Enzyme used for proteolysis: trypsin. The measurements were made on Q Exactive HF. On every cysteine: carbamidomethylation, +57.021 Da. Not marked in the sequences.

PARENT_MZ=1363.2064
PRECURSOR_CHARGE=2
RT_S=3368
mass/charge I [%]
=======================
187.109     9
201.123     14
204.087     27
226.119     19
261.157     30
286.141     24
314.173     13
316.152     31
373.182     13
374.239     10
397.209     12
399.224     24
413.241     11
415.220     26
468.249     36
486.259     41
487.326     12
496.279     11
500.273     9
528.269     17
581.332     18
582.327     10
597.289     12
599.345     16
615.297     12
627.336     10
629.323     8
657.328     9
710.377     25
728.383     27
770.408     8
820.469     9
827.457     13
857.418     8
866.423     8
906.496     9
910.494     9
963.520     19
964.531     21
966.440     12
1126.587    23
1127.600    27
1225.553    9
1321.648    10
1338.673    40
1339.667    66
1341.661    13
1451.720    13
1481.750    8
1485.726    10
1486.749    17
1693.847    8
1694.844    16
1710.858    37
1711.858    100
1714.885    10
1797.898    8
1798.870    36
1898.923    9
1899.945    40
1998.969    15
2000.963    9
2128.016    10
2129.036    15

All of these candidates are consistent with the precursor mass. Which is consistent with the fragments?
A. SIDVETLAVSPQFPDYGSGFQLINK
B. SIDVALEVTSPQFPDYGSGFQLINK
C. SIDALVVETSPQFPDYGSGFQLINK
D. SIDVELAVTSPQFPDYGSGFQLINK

Answer: B
Matches (b and y ions) = 13 for A, 18 for B, 16 for C and 16 for D.

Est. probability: 99%
Fragment ions:
y2: 261.157
y3: 374.239
y4: 487.326
y8: 906.496
y9: 963.520
y10: 1126.587
y12: 1338.673
y13: 1485.726
y15: 1710.858
y16: 1797.898
y17: 1898.923
b2: 201.123
b3: 316.152
b4: 415.220
b5: 486.259
b6: 599.345
b7: 728.383
b8: 827.457
y12-17: 1321.648
y15-17: 1693.847
b4-18: 397.209
b5-18: 468.249
b6-18: 581.332
b7-18: 710.377
b9-18: 910.494
internal PQ: 226.119
internal DVA: 286.141
internal ALE: 314.173
internal IDVA: 399.224
internal VALE: 413.241
y9 isotope: 964.531
y10 isotope: 1127.600
y15-17 isotope: 1694.844